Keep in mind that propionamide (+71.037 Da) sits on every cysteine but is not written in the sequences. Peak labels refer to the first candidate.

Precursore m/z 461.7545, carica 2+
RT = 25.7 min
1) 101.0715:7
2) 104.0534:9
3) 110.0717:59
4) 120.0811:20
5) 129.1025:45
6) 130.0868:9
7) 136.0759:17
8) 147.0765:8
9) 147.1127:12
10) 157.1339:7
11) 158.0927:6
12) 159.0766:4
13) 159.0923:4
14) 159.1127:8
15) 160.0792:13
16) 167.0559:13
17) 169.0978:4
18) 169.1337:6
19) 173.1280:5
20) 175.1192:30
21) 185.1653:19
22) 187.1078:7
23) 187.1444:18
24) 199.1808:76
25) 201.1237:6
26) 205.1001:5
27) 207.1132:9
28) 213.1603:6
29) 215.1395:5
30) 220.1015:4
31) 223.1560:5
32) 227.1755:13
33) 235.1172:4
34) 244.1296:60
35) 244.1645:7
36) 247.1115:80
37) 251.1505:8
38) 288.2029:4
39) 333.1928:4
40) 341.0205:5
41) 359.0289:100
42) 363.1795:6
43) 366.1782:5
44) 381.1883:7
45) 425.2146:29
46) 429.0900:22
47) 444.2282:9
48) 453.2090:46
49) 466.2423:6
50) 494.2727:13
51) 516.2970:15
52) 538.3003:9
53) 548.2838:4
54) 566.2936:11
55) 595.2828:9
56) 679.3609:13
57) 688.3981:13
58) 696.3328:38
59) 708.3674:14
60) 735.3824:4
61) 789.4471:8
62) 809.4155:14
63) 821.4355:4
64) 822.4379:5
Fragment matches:
101.0715 imm Q
110.0717 imm H
147.0765 y1
199.1808 a2
227.1755 b2
244.1296 y2
363.1795 y3-H2O
366.1782 internal DLH
381.1883 y3
453.2090 internal SDLH
494.2727 y4
696.3328 y6
809.4155 y7
Best hit: LLSDLHPQ
P(correct): 0.99
Molecular formula: C41H67N11O13; Monoisotopic mass: 921.4920 Da; Error: +2.7 ppm; Bond coverage: 6 of 7

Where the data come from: Enzyme used for proteolysis: trypsin. The mass spectrometer used for acquisition was Q Exactive.